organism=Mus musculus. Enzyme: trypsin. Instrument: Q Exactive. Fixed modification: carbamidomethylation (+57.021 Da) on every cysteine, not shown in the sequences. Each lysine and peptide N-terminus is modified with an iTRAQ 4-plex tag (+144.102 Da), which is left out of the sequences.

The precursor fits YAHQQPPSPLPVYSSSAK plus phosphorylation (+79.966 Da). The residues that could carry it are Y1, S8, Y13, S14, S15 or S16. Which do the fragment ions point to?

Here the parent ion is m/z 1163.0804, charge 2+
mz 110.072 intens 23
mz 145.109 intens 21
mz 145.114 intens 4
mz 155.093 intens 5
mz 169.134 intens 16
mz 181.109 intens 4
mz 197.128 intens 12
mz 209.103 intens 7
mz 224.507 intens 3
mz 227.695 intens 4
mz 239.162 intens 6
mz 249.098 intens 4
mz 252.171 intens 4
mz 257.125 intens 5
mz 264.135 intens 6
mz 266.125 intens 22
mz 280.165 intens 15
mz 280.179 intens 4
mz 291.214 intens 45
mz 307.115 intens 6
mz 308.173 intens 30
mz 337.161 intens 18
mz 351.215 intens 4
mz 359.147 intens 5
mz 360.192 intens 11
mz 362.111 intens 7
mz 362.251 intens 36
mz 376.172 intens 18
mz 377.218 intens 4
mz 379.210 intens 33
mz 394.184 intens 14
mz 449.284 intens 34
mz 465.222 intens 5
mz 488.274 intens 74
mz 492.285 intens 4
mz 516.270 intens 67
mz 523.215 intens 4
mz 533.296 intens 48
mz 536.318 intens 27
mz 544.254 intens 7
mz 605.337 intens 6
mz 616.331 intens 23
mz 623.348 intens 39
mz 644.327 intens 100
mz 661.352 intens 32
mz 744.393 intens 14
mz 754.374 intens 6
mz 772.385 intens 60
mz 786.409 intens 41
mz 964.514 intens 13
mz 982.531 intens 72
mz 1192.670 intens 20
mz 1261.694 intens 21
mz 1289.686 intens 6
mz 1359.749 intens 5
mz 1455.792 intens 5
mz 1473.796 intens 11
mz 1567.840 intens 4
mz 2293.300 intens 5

The modification is placed on S8, which gives YAHQQPPS(ph)PLPVYSSSAK. S8 fits y6 at 786.409, y8 at 982.531 and y10 at 1192.670; the alternative, Y13, fails to. Evidence: y5 at 623.348, y6 at 786.409 and y8 at 982.531. Fits S8. Does not fit S14. The modification must be on S8, not on Y1, to fit b3 at 516.270, b4 at 644.327 and b5 at 772.385.

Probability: 0.99
Annotation:
- 110.072: immonium H
- 145.109: intact tag
- 169.134: internal PV-CO
- 181.109: internal AH-CO
- 197.128: internal PV
- 209.103: internal AH
- 257.125: internal QQ
- 266.125: internal HQ
- 280.179: a1
- 291.214: y1
- 308.173: b1
- 337.161: internal AHQ
- 351.215: a2
- 360.192: internal PVY
- 362.111: internal PPS(ph)
- 362.251: y2
- 379.210: b2
- 394.184: internal HQQ
- 449.284: y3
- 465.222: internal AHQQ
- 488.274: a3
- 516.270: b3
- 536.318: y4
- 605.337: y5-H2O
- 616.331: a4
- 623.348: y5
- 644.327: b4
- 744.393: a5
- 754.374: b5-H2O
- 772.385: b5
- 786.409: y6
- 964.514: y8-H2O
- 982.531: y8
- 1192.670: y10
- 1261.694: y11-H3PO4
- 1455.792: y13-H3PO4